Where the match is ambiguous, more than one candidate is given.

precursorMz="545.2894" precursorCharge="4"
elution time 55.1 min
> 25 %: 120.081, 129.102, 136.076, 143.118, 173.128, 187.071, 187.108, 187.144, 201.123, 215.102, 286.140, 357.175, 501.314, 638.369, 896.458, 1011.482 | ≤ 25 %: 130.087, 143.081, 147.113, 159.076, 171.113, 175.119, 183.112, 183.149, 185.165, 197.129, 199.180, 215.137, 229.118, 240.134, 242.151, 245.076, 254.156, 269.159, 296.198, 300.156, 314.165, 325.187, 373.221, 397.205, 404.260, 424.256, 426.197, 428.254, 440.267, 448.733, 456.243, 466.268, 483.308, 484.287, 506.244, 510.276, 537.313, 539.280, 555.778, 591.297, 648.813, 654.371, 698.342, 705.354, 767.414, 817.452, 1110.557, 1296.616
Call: AAVDVLSLIDAVDEEHPRTK
Confidence: near certain
Mods: none; Calculated monoisotopic mass: 2177.1328 Da; Precursor mass error: -2.0 ppm; Explained intensity: 49%; Bond coverage: 15 of 19; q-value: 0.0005; Measured neutral mass: 2177.128 Da; Order not fixed by the main ion series: L6-L8, R18-T19
Assigned peaks: 147.113 y1, 404.260 y3, 501.314 y4, 638.369 y5, 767.414 y6, 896.458 y7, 448.733 y7++, 1011.482 y8, 506.244 y8++, 1110.557 y9, 555.778 y9++, 591.297 y10++, 1296.616 y11, 648.813 y11++, 705.354 y12++, 143.081 b2, 242.151 b3, 357.175 b4, 456.243 b5, 129.102 y1-H2O, 130.087 y1-NH3, 483.308 y4-H2O, 484.287 y4-NH3, 286.140 internal-AVD, 300.156 internal-IDA

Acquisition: Cleaved with trypsin. The mass spectrometer used was Q Exactive, with HCD as the fragmentation method.